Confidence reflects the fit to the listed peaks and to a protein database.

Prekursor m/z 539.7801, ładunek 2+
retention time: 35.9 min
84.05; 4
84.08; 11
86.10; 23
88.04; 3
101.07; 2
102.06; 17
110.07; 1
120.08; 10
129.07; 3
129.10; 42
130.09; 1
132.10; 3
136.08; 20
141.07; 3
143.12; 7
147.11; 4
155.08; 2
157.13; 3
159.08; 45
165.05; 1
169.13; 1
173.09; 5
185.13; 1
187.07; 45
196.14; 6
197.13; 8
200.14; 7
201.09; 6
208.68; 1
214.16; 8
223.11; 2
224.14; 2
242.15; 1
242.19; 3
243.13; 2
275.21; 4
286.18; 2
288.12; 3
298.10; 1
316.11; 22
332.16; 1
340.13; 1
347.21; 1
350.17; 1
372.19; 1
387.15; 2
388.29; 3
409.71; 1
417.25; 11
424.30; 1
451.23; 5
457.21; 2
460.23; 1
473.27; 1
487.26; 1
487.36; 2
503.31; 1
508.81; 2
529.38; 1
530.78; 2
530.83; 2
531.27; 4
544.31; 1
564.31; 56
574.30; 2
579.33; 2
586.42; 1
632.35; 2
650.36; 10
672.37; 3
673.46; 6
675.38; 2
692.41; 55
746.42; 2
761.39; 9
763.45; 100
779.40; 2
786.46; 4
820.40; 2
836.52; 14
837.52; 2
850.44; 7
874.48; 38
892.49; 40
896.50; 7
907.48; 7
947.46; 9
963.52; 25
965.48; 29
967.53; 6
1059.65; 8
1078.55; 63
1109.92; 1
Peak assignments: 84.05 [imm(E-H2O)], 84.08 [imm(K-NH3)], 86.10 [imm(L/I)], 88.04 [a1], 102.06 [imm(E)], 120.08 [imm(F)], 132.10 [y1], 159.08 [a2], 173.09 [AE-CO internal], 187.07 [b2], 200.14 [AK internal], 201.09 [AE internal], 243.13 [y2-H2O], 288.12 [a3], 298.10 [b3-H2O], 316.11 [b3], 347.21 [AKF internal], 387.15 [b4], 409.71 [b7 2+], 417.25 [y3], 503.31 [AKFR internal], 530.78 [p-H2O 2+], 564.31 [y4], 675.38 [y5-NH3], 692.41 [y5], 746.42 [y6-NH3], 763.45 [y6], 874.48 [y7-H2O], 892.49 [y7], 947.46 [b8], 963.52 [y8], 1078.55 [p]
Possible peptides:
1. DAEAKFREI (confidence 99%)
PTMs: none; Formula: C47H75N13O16; Error: +0.2 ppm; Cleavages seen: 8 of 8; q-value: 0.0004

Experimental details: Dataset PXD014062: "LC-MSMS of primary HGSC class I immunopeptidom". Sample origin: Homo sapiens. Experimental condition: material: ovarian tumor tissue; clinical group: high-grade serous ovarian carcinoma; extract: MHC class I immunoprecipitated peptides (W6/32). Proteolytic digestion was not part of the sample preparation. The instrument used was Q Exactive HF.